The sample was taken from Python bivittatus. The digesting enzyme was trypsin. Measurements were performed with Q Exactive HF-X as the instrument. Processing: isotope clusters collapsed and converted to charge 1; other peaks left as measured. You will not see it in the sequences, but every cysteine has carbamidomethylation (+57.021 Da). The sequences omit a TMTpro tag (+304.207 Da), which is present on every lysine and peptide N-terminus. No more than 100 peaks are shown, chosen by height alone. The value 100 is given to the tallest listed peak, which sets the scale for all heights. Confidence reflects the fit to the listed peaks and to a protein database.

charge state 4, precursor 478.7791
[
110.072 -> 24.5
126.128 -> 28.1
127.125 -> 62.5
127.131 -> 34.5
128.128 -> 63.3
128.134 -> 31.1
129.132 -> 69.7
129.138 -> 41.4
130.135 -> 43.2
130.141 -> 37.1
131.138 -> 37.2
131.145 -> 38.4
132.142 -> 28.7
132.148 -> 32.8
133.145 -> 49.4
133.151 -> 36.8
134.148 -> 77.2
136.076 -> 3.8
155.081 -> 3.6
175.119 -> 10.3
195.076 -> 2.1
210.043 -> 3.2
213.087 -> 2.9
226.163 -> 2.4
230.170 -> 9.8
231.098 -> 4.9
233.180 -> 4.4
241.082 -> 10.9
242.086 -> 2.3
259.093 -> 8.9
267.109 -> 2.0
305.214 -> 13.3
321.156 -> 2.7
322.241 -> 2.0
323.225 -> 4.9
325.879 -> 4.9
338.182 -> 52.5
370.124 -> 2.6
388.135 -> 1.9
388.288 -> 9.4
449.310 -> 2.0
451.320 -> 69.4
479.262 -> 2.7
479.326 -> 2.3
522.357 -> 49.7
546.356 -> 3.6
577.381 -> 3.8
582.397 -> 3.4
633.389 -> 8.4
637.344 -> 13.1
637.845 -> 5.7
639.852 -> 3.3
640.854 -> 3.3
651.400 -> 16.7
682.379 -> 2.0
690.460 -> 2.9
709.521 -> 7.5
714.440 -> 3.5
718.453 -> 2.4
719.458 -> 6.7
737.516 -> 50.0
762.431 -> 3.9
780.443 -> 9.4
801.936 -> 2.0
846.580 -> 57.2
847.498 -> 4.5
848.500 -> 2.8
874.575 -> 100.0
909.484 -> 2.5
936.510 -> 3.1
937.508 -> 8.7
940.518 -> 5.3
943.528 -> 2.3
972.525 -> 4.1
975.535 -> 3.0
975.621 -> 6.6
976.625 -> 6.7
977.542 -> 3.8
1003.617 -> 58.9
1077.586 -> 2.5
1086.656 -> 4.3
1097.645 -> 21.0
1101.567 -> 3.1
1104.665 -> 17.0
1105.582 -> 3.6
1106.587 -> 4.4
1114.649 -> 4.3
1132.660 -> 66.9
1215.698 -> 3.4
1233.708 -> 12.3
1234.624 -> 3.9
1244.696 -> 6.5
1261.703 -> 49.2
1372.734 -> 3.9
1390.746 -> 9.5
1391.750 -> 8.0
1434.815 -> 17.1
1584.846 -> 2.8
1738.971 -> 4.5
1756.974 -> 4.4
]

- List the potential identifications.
  KHEEEEAK
Estimated confidence: confident, 99%

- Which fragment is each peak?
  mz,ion
110.072,imm(H)
126.128,reporter ion
127.125,reporter ion
127.131,reporter ion
128.128,reporter ion
128.134,reporter ion
129.132,reporter ion
129.138,reporter ion
130.135,reporter ion
130.141,reporter ion
131.138,reporter ion
131.145,reporter ion
132.142,reporter ion
132.148,reporter ion
133.145,reporter ion
133.151,reporter ion
134.148,reporter ion
226.163,y1^2
231.098,internal EE-CO
241.082,internal EE-H2O
242.086,internal EE-H2O iso1
259.093,internal EE
267.109,internal HE
305.214,intact tag
370.124,internal EEE-H2O
388.135,internal EEE
451.320,y1
522.357,y2
633.389,y3-H2O
651.400,y3
709.521,a1
737.516,b1
762.431,y4-H2O
780.443,y4
846.580,a2
874.575,b2
909.484,y5
975.621,a3
976.625,a3 iso1
1003.617,b3
1104.665,a4
1114.649,b4-H2O
1132.660,b4
1233.708,a5
1261.703,b5
1372.734,b6-H2O
1390.746,b6
1391.750,b6 iso1

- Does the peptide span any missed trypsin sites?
  The number of missed sites is 1: after K1.

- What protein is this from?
  Proteasome subunit alpha type-4 (PSMA4, A0A9F2WFU5), residues 168 to 175.

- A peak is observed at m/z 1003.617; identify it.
  m/z 1003.617 is identified as b3, representing the first 3 residues (KHE), charge 1+.